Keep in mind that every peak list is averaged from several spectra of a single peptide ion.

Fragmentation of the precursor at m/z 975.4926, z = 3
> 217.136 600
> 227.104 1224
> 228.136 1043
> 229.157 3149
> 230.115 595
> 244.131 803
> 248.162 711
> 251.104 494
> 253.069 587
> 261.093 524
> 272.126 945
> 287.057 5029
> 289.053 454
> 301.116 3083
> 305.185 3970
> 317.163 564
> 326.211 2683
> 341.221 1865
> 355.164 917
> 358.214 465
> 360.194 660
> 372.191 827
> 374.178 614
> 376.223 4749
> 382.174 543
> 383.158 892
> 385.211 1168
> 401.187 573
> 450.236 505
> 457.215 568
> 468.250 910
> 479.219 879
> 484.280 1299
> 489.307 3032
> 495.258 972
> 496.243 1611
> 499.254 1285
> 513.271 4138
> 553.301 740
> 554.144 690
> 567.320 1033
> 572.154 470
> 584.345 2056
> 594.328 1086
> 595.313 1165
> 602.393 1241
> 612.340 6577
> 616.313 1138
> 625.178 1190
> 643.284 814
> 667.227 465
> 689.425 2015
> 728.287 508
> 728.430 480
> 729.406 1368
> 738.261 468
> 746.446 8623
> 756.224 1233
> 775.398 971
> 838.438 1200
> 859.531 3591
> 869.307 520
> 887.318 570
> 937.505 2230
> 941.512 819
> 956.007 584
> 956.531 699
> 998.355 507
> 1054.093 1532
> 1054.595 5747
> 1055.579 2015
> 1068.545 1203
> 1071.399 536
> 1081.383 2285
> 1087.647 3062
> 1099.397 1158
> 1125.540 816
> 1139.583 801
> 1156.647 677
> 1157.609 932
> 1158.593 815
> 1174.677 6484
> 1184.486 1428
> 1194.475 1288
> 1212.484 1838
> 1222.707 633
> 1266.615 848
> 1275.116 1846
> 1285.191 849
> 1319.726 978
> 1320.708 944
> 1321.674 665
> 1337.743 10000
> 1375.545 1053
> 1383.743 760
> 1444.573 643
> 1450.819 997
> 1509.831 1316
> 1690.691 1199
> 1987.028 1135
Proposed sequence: IVQGDVPEVM[Oxidation]ADCTIYSLDIGSLLAGTK
Conf.: 0.99
Elemental formula: C127H210N30O44S2 | Monoisotopic mass: 2923.4559 Da | Cleavages seen: 17 of 27 | Source protein: ATP-dependent Clp protease ATP-binding subunit ClpA (clpA, P0ABH9) | Position in protein: 231-258 | Order taken from the database: I1-Q3, G4-D5, P7-E8, M10-T14, L18-D19, T27-K28
Ions assigned:
mz,ion
227.10,int. PE
228.14,int. VQ
230.12,int. AGT
248.16,y2
251.10,int. YS
272.13,int. GDV
301.12,int. QGD
305.19,y3
341.22,b3
358.21,y4-H2O
376.22,y4
479.22,int. YSLD
489.31,y5
495.26,b5-H2O
496.24,b5-NH3
513.27,b5
584.35,a6
594.33,b6-H2O
595.31,b6-NH3
602.39,y6
612.34,b6
689.43,y7
728.43,y8-H2O
746.45,y8
838.44,b8
859.53,y9
937.51,b9
1087.65,y11
1174.68,y12
1319.73,y13-H2O
1320.71,y13-NH3
1337.74,y13
1450.82,y14

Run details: Sample organism: Escherichia coli. MS2 fragmentation method: HCD.